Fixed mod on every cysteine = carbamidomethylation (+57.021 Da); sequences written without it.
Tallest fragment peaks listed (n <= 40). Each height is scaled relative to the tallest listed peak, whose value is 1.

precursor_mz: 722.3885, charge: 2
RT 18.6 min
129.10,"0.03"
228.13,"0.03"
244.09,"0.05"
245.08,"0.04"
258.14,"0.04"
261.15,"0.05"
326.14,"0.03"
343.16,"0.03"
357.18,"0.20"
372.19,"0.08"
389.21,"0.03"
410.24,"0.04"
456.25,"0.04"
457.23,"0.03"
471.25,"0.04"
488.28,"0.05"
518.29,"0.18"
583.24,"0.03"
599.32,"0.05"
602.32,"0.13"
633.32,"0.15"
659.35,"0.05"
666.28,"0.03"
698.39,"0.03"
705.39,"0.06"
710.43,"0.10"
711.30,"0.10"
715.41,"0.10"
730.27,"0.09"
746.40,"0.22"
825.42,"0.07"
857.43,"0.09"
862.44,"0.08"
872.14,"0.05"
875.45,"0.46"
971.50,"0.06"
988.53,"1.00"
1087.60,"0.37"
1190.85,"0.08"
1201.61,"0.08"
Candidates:
#1 LDQVIELN(deam)GGKEK (confidence 98%)
Mods: deamidation on N8
Molecular formula: C62H106N16O23
Matched intensity: 69%
Order not fixed by the main ion series: L1-Q3, G9-K13
Interpreted peaks: {"988.53": "y9", "875.45": "y8", "1087.60": "y10", "746.40": "y7", "357.18": "b3", "518.29": "y5", "633.32": "y6", "857.43": "y8-H2O", "372.19": "int. GGKE", "971.50": "y9-NH3", "244.09": "int. DQ", "599.32": "y11-H2O^2+", "456.25": "b4", "698.39": "b6", "129.10": "y1-H2O", "343.16": "int. DQV", "228.13": "int. QV"}

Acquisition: Derived from Chlamydomonas reinhardtii. Experimental condition: material: cells, membrane-enriched pellet; treatment: UV-B; time: 16 h; medium: High Salt Medium. Digested with trypsin. The spectra were recorded on Q Exactive HF.